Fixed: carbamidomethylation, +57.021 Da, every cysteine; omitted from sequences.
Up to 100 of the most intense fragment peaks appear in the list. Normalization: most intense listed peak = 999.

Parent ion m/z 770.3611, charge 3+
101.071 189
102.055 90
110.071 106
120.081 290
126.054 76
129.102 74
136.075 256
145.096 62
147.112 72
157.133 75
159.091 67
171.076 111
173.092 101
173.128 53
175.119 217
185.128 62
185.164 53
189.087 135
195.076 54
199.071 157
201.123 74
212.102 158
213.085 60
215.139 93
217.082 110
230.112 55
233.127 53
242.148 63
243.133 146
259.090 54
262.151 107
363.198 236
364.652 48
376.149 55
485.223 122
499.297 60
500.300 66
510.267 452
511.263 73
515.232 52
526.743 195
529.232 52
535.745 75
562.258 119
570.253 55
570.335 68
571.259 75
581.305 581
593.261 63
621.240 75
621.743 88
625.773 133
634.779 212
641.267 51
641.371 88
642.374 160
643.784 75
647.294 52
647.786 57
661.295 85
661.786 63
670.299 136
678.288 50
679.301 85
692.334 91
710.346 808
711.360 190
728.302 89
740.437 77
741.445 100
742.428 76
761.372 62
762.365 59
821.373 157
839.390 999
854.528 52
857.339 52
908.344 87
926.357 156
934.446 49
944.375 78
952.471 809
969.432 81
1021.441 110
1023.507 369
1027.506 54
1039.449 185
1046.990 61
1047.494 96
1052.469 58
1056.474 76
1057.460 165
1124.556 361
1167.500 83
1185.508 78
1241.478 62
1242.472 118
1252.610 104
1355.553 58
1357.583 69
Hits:
  ESPYDHQSLQTALQ[Deamidated]EAFTSR (firm)
Molecular formula: C99H149N27O37 | Monoisotopic mass: 2308.0608 Da | Bond coverage: 14 of 19 | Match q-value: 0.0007 | Species: Mus musculus | Neutral mass: 2308.061 Da | Order not fixed by the main ion series: E1-S2, P3-Q7
Fragment annotation: y1 (175.119), y2 (262.151), y3 (363.198), y4 (510.267), y5 (581.305), y6 (710.346), y7 (839.390), y8 (952.471), y9 (1023.507), y10 (1124.556), y11 (1252.610), y18(2+) (1046.990), b2 (217.082), b7 (857.339), b8 (944.375), b9 (1057.460), b9(2+) (529.232), b10 (1185.508), b10(2+) (593.261), b11(2+) (643.784), b12(2+) (679.301), y6-H2O (692.334), y7-H2O (821.373), b2-H2O (199.071), b8-H2O (926.357), b9-H2O (1039.449), b10-H2O (1167.500), b11-H2O(2+) (634.779), b12-H2O(2+) (670.299), a1 (102.055), a2 (189.087), int(TA-CO) (145.096), int(AL-CO) (157.133), int(TA) (173.092), int(SL-CO) (173.128), int(AL) (185.128), int(SL) (201.123), int(QT-H2O) (212.102), int(LQ[Deamidated]-CO) (215.139), int(QT) (230.112), int(LQ) (242.148), int(LQ[Deamidated]) (243.133), int(Q[Deamidated]E) (259.090), int(PYD) (376.149), int(PYDHQ) (641.267), int(PYDHQS) (728.302), imm. Q (101.071), imm. H (110.071), imm. F (120.081), imm. Y (136.075), y18(2+) isotope (1047.494)

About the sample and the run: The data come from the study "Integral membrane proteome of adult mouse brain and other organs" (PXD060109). The sample under study is from Mus musculus. Experimental condition: genotype: wild type; material: intestine; extract: integral membrane fraction (carbonate-extracted); time: adult. The protease here was trypsin.